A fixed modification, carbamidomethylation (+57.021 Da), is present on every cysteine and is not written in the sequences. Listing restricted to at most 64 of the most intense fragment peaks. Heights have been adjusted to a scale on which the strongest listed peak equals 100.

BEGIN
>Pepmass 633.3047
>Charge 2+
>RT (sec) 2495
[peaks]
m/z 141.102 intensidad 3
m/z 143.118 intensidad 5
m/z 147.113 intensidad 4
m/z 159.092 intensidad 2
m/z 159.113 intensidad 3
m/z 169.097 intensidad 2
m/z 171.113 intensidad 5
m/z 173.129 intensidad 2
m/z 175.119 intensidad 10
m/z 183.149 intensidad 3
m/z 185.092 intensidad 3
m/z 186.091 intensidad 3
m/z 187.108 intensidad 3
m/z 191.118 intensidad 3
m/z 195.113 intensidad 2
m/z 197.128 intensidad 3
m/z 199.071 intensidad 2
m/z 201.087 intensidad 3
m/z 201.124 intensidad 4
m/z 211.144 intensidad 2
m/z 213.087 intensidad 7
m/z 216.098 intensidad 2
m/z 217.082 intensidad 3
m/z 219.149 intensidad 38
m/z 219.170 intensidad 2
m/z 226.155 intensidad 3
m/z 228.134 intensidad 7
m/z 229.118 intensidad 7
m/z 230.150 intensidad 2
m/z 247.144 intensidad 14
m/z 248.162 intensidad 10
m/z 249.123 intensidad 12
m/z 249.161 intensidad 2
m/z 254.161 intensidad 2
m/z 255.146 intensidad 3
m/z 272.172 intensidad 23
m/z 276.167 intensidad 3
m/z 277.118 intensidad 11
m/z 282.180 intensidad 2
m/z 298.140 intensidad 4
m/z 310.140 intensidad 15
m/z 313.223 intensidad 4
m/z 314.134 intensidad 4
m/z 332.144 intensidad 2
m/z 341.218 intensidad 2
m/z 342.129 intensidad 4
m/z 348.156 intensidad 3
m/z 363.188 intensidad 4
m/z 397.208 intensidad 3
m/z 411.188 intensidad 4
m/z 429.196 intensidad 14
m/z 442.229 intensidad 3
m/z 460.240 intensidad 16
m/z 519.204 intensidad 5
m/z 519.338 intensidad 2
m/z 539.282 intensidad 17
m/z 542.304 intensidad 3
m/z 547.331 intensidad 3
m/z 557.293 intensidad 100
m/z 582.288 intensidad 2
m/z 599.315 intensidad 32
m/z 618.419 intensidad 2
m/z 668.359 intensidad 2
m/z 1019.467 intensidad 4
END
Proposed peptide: FVFEADPPDTK (99%)
Monoisotopic mass: 1264.5976 Da; Precursor error: -2.1 ppm; Share of listed intensity explained: 59%; Bond coverage: 6 of 10; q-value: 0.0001; Source protein: Histone chaperone (MMYC01_203819, A0A175WB82); Organism: Madurella mycetomatis; Observed mass: 1264.595 Da
Matched peaks: y_1 (147.113), y_2 (248.162), y_3 (363.188), y_4 (460.240), y_5 (557.293), y_9 (1019.467), b_2 (247.144), y_2-H2O (230.150), y_4-H2O (442.229), y_5-H2O (539.282), a_2 (219.149), int(DP-CO) (185.092), int(PP) (195.113), int(DT-H2O) (199.071), int(EA) (201.087), int(DP) (213.087), int(DT) (217.082), int(FE-CO) (249.123), int(FE) (277.118), int(DPP) (310.140), int(PDT) (314.134), int(FEA) (348.156), int(PPDT) (411.188)

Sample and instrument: Sample organism: Madurella mycetomatis. Recorded for this sample: strain: MM55; material: mycelia; treatment: iron limitation; time: 7 days; medium: iron-deplete yeast nitrogen base with glucose and glutamine, pH 6.5; extract: SDS lysate, FASP tryptic digest. The protease used was trypsin. Acquisition: HCD on Q Exactive.